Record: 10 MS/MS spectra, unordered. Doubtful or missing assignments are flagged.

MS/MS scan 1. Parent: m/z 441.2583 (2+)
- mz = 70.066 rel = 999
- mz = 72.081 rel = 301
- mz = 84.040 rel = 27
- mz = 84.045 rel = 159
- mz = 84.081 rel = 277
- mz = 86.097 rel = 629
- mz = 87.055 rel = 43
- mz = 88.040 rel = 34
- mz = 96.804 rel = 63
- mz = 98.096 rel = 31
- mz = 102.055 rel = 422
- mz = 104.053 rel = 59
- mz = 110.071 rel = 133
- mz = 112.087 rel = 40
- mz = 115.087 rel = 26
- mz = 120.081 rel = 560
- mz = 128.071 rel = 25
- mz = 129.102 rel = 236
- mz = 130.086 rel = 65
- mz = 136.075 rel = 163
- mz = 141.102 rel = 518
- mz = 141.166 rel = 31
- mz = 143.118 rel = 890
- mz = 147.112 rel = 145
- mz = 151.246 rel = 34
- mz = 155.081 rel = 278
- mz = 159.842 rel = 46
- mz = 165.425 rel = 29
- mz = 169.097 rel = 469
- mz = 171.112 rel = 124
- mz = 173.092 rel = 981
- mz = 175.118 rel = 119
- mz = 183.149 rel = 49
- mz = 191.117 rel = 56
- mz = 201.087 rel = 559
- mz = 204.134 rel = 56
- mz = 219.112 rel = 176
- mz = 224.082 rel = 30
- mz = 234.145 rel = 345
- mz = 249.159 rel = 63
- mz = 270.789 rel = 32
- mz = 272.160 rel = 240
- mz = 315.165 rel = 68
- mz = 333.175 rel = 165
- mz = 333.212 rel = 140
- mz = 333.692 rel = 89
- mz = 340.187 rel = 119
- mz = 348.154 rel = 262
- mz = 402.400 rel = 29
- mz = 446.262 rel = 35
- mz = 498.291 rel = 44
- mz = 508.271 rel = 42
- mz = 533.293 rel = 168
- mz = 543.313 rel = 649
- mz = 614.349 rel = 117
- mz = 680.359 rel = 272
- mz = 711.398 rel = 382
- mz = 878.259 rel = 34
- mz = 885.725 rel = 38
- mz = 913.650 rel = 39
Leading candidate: GLPAPIE(+57.02)K
Assignment confidence: fair, 75%
Other candidates: none close
Neutral mass: 880.502 Da
Peak annotations: 70.07 (Imm-P) | 84.08 (Imm-K-NH3) | 86.10 (Imm-L/I) | 129.10 (y1-H2O) | 130.09 (y1-NH3) | 143.12 (a2) | 147.11 (y1) | 171.11 (b2) | 272.16 (y4++) | 315.17 (y2-H2O) | 333.18 (y2) | 446.26 (y3) | 543.31 (y4) | 614.35 (y5) | 711.40 (y6)

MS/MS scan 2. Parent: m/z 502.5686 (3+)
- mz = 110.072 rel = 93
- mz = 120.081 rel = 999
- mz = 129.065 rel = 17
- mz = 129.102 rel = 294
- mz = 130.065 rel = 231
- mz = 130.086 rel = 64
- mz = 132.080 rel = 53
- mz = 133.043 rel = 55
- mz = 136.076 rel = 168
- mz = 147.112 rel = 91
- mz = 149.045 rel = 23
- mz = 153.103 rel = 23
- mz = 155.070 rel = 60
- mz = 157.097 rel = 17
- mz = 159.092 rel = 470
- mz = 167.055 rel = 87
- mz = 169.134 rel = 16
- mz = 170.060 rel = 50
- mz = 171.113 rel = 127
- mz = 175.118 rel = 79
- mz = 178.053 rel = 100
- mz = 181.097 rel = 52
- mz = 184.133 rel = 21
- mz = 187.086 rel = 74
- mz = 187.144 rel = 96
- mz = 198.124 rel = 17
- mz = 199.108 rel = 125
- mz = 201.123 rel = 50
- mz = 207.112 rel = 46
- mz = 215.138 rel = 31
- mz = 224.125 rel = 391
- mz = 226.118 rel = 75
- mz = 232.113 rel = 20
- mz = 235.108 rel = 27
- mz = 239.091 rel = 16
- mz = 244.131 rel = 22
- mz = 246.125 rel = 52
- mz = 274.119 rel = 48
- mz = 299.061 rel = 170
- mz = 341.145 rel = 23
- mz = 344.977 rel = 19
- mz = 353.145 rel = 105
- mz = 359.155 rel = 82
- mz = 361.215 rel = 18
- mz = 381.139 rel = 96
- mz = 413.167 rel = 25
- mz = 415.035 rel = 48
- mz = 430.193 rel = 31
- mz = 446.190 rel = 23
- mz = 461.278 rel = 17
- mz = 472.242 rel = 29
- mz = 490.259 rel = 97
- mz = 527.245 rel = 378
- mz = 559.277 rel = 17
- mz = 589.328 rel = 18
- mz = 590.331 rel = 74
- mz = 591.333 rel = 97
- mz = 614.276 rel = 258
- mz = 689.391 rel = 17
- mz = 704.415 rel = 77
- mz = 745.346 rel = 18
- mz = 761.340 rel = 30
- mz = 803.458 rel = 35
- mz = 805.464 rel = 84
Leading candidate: DKDISWFSPN(-17.03)GEK
Assignment confidence: fair, 70%
Other candidates: none close
Neutral mass: 1504.684 Da
Peak annotations: 120.08 (Imm-F) | 129.10 (y1-H2O) | 130.09 (y1-NH3) | 147.11 (y1) | 159.09 (Imm-W) | 201.12 (internal IS) | 207.11 (internal FS-CO) | 226.12 (b2-H2O) | 235.11 (internal FS) | 244.13 (b2) | 246.13 (internal SW-CO) | 274.12 (internal SW) | 341.15 (b3-H2O) | 359.16 (b3) | 381.14 (internal PN(-17.03)GE) | 413.17 (y4-NH3) | 430.19 (y4) | 472.24 (b4) | 527.25 (y5) | 559.28 (b5) | 614.28 (y6) | 745.35 (b6) | 761.34 (y7)

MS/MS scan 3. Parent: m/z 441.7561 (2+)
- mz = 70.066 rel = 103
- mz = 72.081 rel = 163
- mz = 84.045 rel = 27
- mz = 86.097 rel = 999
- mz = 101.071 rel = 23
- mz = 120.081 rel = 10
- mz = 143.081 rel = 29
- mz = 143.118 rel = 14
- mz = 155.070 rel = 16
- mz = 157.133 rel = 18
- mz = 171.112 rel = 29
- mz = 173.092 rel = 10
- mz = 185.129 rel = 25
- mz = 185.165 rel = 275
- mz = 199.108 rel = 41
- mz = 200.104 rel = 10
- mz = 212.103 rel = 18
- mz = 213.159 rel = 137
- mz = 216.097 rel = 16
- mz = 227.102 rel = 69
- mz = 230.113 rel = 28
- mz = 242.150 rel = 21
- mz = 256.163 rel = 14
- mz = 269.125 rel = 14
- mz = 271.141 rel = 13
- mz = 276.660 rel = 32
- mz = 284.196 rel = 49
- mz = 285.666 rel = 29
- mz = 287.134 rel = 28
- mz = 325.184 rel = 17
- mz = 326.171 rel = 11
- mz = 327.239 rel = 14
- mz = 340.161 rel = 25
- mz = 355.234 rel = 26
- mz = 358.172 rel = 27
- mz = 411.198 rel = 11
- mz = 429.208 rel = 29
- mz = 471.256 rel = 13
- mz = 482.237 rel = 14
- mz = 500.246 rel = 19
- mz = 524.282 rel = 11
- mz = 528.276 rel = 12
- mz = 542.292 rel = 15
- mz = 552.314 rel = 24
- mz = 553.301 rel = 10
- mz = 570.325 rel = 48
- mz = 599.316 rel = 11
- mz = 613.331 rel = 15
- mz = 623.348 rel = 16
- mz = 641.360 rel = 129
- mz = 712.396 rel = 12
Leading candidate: unassigned
Neutral mass: 881.498 Da

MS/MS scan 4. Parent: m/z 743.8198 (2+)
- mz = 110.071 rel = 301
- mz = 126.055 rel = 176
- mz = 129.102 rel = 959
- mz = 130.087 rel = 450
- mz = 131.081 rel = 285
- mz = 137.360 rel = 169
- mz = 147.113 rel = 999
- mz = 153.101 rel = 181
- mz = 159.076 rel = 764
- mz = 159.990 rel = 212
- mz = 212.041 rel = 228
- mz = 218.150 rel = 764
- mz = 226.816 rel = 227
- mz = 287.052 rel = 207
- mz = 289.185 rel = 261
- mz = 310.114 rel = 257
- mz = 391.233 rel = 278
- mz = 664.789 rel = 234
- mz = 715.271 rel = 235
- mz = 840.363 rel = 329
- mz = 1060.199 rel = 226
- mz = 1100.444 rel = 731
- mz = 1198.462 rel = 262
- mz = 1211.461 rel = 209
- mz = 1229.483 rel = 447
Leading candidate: SAVEEMEAEEAAAK plus a sodium ion in place of a proton (+21.982 Da), site not determined
Assignment confidence: good, 90%
Other candidates: none close
Species: Homo sapiens | Neutral mass: 1485.625 Da
Peak annotations: 129.10 (y1-H2O) | 130.09 (y1-NH3) | 131.08 (a2) | 147.11 (y1) | 159.08 (b2) | 218.15 (y2) | 289.19 (y3) | 664.79 (y12++) | 840.36 (y8) | 1100.44 (y10) | 1198.46 (b11) | 1229.48 (y11)

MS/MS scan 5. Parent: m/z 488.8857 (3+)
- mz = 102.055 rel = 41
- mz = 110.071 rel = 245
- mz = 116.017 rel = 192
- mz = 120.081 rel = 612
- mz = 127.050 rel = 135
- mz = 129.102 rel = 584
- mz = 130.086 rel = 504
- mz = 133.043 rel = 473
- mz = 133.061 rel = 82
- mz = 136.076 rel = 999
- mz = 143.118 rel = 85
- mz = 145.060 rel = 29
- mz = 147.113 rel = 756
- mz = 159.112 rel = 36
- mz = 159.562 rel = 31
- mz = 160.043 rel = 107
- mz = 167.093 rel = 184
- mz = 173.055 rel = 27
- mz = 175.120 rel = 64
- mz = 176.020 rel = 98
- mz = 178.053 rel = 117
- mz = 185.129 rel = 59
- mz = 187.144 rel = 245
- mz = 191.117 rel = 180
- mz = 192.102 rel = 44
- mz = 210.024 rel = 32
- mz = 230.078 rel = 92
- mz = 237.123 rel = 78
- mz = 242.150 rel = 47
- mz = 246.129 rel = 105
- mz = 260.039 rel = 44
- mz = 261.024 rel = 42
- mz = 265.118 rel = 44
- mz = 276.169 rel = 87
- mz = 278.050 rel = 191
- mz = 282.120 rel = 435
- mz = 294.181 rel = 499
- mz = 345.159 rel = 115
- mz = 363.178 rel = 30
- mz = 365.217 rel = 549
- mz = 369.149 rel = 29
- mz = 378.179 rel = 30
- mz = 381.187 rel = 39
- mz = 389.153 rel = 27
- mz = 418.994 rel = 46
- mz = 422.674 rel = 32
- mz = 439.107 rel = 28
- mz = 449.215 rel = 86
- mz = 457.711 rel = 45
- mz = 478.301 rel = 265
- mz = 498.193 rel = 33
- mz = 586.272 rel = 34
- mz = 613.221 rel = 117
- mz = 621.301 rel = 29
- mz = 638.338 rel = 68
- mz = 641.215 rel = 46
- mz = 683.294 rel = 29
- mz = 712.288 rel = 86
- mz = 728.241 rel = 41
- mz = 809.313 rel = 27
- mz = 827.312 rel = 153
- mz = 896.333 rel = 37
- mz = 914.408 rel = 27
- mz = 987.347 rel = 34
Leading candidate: VSH(+57.02)SEDDC(+57.02)LAFK
Assignment confidence: tentative, 45%
Other candidates: (+57.02)-VSHSEDDC(+57.02)LAFK (speculative, 25%)
The fragments leave the site open.
Neutral mass: 1463.635 Da
Peak annotations, assuming the first: 102.06 (Imm-E) | 110.07 (Imm-H) | 120.08 (Imm-F) | 129.10 (y1-H2O) | 130.09 (y1-NH3) | 133.04 (Imm-C(cam)) | 147.11 (y1) | 159.11 (a2) | 185.13 (internal LA) | 276.17 (y2-H2O) | 282.12 (internal SH(+57.02)) | 294.18 (y2) | 345.16 (internal C(+57.02)LA) | 363.18 (b3-H2O) | 365.22 (y3) | 369.15 (internal SH(+57.02)S) | 381.19 (b3) | 478.30 (y4) | 498.19 (internal SH(+57.02)SE) | 621.30 (y5-NH3) | 638.34 (y5) | 683.29 (y11++) | 712.29 (b6) | 809.31 (b7-H2O) | 827.31 (b7) | 987.35 (b8)

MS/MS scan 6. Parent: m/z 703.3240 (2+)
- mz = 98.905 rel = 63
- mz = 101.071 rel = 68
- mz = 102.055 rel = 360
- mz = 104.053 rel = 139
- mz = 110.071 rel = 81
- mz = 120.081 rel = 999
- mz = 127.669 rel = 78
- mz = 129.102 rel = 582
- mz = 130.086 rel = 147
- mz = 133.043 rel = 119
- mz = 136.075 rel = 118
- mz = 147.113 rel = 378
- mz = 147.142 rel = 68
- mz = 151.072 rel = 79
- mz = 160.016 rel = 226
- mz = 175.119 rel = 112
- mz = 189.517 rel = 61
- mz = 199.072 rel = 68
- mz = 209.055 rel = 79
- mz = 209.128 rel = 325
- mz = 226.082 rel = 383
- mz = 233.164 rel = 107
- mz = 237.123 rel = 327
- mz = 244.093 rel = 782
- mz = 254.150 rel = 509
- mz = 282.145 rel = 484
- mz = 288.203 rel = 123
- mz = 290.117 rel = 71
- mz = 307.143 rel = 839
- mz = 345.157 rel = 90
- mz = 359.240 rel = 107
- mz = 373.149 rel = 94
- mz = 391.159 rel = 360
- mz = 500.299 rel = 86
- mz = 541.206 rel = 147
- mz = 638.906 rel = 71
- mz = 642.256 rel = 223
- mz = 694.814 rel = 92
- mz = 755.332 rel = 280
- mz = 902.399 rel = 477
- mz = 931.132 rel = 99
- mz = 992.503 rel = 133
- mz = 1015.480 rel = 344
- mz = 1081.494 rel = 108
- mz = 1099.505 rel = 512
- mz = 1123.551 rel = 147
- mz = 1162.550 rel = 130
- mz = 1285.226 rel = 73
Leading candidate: ENFLFLTPDC(+57.02)K + a sodium ion in place of a proton (+21.982 Da) (site open)
Assignment confidence: good, 90%
Other candidates: none close
Species: Homo sapiens | Neutral mass: 1404.633 Da
Peak annotations: 102.06 (a1) | 120.08 (Imm-F) | 129.10 (y1-H2O) | 130.09 (y1-NH3) | 133.04 (Imm-C(cam)) | 147.11 (y1) | 226.08 (b2-H2O) | 244.09 (b2) | 290.12 (y2-NH3) | 307.14 (y2) | 373.15 (b3-H2O) | 391.16 (b3) | 541.21 (y4) | 642.26 (y5) | 694.81 (p-NH3++) | 755.33 (y6) | 902.40 (y7) | 1015.48 (y8) | 1081.49 (b9-H2O) | 1099.51 (b9) | 1162.55 (y9)

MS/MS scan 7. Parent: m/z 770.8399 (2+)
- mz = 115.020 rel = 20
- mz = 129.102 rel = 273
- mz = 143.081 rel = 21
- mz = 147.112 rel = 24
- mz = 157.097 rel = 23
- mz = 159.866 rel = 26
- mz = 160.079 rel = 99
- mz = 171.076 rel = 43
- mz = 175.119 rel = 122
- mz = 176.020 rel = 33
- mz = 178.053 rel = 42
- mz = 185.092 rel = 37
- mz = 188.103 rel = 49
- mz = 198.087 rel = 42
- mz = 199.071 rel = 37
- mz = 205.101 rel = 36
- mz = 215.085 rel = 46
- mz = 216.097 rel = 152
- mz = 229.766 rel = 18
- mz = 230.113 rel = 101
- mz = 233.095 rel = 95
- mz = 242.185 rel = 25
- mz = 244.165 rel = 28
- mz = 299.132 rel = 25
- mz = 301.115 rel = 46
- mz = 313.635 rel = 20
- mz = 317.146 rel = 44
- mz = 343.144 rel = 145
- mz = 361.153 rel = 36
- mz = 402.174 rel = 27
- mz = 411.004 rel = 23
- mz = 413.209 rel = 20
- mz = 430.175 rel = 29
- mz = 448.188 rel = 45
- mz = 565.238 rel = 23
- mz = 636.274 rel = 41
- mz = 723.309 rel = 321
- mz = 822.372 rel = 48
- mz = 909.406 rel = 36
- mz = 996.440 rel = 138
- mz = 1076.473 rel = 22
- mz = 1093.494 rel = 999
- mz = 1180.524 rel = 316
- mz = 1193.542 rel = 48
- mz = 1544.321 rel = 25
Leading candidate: MTQSPSSFSASTGD(-18.01)R
Assignment confidence: tentative, 45%
Other candidates: MTQSPSSFSAST(-18.01)GDR (speculative, 20%); MTQSPSSFS(-18.01)ASTGDR (speculative, 15%); MTQSPSSFSAS(-18.01)TGDR (speculative, 15%)
The fragments leave the site open.
Species: Homo sapiens | Neutral mass: 1539.665 Da
Peak annotations, assuming the first: 157.10 (internal SP-CO) | 175.12 (y1) | 185.09 (internal SP) | 188.10 (internal QS-CO) | 198.09 (internal QS-H2O) | 205.10 (a2) | 215.09 (b2-H2O) | 216.10 (internal QS) | 230.11 (internal TQ) | 233.10 (b2) | 317.15 (internal TQS) | 343.14 (b3-H2O) | 361.15 (b3) | 430.18 (b4-H2O) | 448.19 (b4) | 822.37 (y8) | 909.41 (y9) | 996.44 (y10) | 1076.47 (y11-NH3) | 1093.49 (y11) | 1180.52 (y12)

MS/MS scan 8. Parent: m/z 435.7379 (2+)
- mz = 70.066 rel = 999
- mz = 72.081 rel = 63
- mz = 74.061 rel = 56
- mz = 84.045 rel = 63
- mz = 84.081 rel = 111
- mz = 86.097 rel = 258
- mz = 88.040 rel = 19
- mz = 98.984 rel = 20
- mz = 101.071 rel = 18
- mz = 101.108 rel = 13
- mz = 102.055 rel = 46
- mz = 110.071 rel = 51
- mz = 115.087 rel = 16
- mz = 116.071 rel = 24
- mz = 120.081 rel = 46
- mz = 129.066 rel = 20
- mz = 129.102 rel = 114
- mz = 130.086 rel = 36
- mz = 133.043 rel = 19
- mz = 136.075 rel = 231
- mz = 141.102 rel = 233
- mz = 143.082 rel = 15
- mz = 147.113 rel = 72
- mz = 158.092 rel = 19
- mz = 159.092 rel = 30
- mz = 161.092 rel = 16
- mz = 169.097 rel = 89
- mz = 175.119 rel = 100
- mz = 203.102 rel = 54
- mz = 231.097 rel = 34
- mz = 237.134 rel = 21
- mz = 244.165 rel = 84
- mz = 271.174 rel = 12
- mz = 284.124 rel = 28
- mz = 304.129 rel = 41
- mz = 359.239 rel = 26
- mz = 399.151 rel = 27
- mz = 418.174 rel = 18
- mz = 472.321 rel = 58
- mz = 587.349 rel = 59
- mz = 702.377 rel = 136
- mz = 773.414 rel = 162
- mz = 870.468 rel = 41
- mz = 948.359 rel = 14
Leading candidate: PADDLALR
Assignment confidence: firm, 99%
Other candidates: none close
Precursor mass error: +0.6 ppm | Species: Homo sapiens | Neutral mass: 869.461 Da
Peak annotations: 70.07 (Imm-P) | 86.10 (Imm-L/I) | 88.04 (Imm-D) | 141.10 (a2) | 158.09 (y1-NH3) | 169.10 (b2) | 175.12 (y1) | 271.17 (y2-NH3) | 284.12 (b3) | 359.24 (y3) | 399.15 (b4) | 472.32 (y4) | 587.35 (y5) | 702.38 (y6) | 773.41 (y7) | 870.47 (p)

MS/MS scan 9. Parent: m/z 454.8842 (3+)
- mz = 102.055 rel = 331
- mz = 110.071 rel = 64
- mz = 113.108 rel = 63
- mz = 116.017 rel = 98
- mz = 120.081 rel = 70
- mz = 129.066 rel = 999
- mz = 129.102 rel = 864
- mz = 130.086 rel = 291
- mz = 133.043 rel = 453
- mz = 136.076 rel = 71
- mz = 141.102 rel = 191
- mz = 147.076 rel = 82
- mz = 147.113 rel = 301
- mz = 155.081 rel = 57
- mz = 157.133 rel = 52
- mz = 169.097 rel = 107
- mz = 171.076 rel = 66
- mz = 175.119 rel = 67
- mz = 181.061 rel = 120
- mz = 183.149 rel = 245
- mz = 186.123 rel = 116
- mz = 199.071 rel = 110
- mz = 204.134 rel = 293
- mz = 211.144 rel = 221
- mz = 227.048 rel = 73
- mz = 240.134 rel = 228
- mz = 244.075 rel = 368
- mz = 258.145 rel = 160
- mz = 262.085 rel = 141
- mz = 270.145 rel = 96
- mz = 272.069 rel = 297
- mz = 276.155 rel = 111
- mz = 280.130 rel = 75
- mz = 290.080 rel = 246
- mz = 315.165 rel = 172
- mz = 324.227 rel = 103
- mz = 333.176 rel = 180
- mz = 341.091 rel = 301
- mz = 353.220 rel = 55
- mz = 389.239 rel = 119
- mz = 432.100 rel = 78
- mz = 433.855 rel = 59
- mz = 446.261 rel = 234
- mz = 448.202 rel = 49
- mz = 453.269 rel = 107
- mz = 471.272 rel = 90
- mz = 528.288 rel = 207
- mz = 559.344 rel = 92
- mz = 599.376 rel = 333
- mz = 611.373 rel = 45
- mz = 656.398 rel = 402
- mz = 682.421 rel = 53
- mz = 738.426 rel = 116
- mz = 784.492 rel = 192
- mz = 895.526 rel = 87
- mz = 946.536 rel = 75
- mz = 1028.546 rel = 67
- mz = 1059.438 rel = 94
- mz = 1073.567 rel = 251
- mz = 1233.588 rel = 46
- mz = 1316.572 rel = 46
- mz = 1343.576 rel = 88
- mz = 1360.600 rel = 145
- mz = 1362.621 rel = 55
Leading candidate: EC(+57.02)C(+57.02)EKPLLE(+57.02)K
Assignment confidence: fair, 75%
Other candidates: none close
Neutral mass: 1361.631 Da
Peak annotations: 102.06 (a1) | 129.10 (y1-H2O) | 130.09 (y1-NH3) | 133.04 (Imm-C(cam)) | 147.11 (y1) | 262.09 (a2) | 272.07 (b2-H2O) | 290.08 (b2) | 315.17 (y2-H2O) | 324.23 (internal PLL) | 333.18 (y2) | 432.10 (b3-H2O) | 446.26 (y3) | 559.34 (y4) | 656.40 (y5) | 784.49 (y6) | 895.53 (y7-H2O) | 1073.57 (y8) | 1233.59 (y9)

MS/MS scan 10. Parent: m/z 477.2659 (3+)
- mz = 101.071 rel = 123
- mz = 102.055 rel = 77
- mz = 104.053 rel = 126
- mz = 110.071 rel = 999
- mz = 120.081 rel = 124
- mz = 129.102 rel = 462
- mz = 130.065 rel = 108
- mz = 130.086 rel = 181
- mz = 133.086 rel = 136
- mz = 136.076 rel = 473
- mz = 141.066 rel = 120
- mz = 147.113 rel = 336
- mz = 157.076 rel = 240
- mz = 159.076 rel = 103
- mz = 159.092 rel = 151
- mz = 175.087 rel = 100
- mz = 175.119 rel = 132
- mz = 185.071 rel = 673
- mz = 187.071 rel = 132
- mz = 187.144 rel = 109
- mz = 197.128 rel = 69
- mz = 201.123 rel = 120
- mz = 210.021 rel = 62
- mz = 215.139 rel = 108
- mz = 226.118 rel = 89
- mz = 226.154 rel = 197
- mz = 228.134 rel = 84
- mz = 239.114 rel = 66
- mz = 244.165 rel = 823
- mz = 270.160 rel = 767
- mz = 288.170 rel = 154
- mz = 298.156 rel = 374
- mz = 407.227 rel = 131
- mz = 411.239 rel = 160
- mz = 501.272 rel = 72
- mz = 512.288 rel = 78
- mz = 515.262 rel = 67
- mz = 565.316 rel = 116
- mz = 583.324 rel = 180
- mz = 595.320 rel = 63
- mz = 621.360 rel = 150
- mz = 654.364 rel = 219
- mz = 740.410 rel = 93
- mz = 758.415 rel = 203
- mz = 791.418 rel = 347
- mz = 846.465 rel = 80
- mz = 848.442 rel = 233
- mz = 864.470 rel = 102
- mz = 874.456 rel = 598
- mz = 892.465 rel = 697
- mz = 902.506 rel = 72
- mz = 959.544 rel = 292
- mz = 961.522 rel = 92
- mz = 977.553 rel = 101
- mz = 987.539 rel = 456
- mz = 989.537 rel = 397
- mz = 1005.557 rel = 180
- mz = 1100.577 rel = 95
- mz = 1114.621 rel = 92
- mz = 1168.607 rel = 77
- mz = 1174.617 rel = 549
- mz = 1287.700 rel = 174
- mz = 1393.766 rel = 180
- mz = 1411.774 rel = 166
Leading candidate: W(+15.99)ILTAAHTLYPK
Assignment confidence: fair, 65%
Other candidates: W(+15.99)ILTAAHTIYPK (speculative, 10%)
The I/L forms fit the peaks equally well.
Neutral mass: 1428.776 Da
Peak annotations, assuming the first: 110.07 (Imm-H) | 129.10 (y1-H2O) | 130.09 (y1-NH3) | 136.08 (Imm-Y) | 147.11 (y1) | 159.09 (Imm-W) | 175.09 (a1) | 187.14 (internal LT-CO) | 197.13 (internal LT-H2O) | 215.14 (internal LT) | 226.15 (y2-H2O) | 239.11 (internal HT) | 244.17 (y2) | 288.17 (a2) | 298.16 (b2-H2O) | 407.23 (y3) | 411.24 (b3-H2O) | 501.27 (y9++) | 512.29 (b9++) | 515.26 (internal HTLY) | 583.32 (b5-H2O) | 621.36 (y5) | 654.36 (b6-H2O) | 740.41 (y6-H2O) | 758.42 (y6) | 791.42 (b7-H2O) | 892.47 (b8-H2O) | 1005.56 (b9-H2O) | 1114.62 (y10) | 1168.61 (b10-H2O)

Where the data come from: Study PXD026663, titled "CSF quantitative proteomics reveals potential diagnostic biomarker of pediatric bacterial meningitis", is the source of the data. Material from Homo sapiens was analysed. Enzyme: trypsin. MS instrument: Q Exactive. Fragment m/z values are singly charged equivalents where a charge could be assigned, and as recorded otherwise.